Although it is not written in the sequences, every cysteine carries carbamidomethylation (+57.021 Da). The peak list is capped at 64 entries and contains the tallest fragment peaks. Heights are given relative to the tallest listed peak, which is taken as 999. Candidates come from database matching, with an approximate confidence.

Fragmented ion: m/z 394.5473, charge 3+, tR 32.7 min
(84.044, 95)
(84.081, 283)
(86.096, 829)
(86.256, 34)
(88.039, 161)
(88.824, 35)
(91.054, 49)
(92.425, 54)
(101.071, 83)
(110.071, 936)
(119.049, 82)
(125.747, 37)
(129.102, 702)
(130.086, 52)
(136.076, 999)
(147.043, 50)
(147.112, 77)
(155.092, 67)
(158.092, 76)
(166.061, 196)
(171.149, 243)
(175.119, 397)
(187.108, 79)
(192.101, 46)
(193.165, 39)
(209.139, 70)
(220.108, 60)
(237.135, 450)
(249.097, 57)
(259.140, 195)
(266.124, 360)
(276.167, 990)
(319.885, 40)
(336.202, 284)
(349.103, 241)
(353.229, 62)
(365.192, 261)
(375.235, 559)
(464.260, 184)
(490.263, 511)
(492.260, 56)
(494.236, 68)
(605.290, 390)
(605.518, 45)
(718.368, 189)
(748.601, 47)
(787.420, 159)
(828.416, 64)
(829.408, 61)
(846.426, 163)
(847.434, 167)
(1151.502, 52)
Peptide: VVHQLDDVTR, probable, 95%
Modified residues: none
Formula: C50H84N16O17
Calculated monoisotopic mass: 1180.6200 Da
Error: +0.0 ppm
Intensity explained: 68%
Cleavages seen: 7 of 9
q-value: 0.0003
Protein: Protein phosphatase CheZ (cheZ, O24976)
Residues: 87-96
Species: Helicobacter pylori
Annotated peaks: 175.119 is y1, 276.167 is y2, 375.235 is y3, 490.263 is y4, 605.290 is y5, 718.368 is y6, 846.426 is y7, 336.202 is b3, 464.260 is b4, 158.092 is y1-NH3, 259.140 is y2-NH3, 828.416 is y7-H2O, 829.408 is y7-NH3, 171.149 is a2, 209.139 is internal-VH-CO, 237.135 is internal-VH, 266.124 is internal-HQ, 365.192 is internal-VHQ, 494.236 is internal-HQLD, 84.044 is imm Q-NH3, 86.096 is imm L/I, 88.039 is imm D, 101.071 is imm Q, 110.071 is imm H, 847.434 is y7 M+1

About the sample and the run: Experimental condition: organism: Helicobacter pylori. Proteins were proteolysed with trypsin.